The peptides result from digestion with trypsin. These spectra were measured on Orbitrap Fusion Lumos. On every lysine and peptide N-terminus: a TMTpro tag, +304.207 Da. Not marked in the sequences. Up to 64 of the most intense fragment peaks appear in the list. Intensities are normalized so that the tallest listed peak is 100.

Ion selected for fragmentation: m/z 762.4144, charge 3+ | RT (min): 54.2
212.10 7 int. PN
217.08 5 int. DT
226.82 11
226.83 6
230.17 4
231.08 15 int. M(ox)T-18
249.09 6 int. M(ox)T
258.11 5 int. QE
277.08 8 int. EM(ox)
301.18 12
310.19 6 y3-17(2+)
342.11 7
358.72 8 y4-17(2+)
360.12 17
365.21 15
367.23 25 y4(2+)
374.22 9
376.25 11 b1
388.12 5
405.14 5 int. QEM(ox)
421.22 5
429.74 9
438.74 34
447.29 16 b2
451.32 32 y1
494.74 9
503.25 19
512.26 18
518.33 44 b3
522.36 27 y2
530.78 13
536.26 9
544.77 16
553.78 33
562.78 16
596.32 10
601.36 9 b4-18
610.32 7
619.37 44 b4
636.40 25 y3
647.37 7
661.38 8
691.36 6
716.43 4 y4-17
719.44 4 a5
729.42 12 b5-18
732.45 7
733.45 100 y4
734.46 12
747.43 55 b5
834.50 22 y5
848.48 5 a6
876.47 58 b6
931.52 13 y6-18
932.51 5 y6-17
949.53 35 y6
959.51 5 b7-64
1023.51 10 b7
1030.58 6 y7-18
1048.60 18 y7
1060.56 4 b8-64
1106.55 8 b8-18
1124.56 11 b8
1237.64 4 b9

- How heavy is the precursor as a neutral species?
  It is 2284.221 Da, since (m/z − 1.00728) × 3 gives that value.

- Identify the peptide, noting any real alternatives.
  {"AAATQEM(ox)TLVDTPNAK": "secure"}